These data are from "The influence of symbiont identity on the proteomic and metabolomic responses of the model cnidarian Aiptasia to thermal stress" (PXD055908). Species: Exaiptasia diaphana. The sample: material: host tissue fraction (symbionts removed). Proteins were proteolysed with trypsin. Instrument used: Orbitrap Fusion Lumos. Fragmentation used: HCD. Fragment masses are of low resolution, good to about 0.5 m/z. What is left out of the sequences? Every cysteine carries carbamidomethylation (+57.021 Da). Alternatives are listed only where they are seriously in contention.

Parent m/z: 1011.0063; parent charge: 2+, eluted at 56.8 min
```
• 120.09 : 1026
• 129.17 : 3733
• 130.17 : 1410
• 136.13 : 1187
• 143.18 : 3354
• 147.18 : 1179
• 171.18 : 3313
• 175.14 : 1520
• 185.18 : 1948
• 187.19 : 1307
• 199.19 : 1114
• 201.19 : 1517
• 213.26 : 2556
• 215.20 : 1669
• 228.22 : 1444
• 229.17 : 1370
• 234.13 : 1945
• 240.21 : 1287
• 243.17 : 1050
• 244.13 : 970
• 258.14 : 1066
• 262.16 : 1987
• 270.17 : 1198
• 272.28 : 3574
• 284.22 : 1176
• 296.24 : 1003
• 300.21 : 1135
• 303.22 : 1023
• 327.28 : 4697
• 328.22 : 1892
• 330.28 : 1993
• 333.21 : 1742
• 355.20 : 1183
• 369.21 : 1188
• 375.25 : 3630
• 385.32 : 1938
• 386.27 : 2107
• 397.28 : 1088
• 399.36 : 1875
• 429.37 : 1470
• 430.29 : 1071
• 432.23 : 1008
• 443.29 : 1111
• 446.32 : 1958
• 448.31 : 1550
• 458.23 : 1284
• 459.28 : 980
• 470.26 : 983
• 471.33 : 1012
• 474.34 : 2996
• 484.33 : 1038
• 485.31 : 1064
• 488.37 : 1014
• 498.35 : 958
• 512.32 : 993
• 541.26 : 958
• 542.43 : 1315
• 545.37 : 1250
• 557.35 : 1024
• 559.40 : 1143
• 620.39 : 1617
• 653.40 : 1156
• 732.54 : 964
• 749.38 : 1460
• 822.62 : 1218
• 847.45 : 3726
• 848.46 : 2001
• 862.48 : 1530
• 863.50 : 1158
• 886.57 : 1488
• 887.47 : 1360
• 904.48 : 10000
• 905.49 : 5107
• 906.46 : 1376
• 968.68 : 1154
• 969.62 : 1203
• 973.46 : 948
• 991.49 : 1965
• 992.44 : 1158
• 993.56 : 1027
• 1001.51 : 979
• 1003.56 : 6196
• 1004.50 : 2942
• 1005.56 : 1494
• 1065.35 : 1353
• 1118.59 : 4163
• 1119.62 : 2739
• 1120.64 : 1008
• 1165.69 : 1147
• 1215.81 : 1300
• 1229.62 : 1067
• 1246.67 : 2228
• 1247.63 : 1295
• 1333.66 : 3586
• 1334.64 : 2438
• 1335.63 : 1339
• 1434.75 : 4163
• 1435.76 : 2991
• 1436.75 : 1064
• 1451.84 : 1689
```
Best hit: VLNFLTSQDVGPSNYNPR (very strong)
PTMs: none; Formula: C89H137N25O29; Intensity explained: 45%; Backbone bonds with an ion: 13 of 17; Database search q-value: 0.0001; Neutral mass: 2019.998 Da; Order taken from the database: V1-L2, P12-Y15
Annotation:
  904.48 y8
  1003.56 y9
  905.49 y8 13C
  327.28 b3
  1118.59 y10
  1434.75 y13
  847.45 y7
  1333.66 y12
  272.28 y2
  474.34 b4
  1435.76 y13 13C
  1004.50 y9 13C
  1119.62 y10 13C
  213.26 b2
  1334.64 y12 13C
  1246.67 y11
  386.27 y3
  848.46 y7 13C
  446.32 a4
  185.18 a2
  175.14 y1
  886.57 b8-NH3
  1247.63 y11 13C
  369.21 y3-NH3
  136.13 imm Y
  559.40 a5
  1229.62 y11-NH3
  120.09 imm F
  1001.51 b9-NH3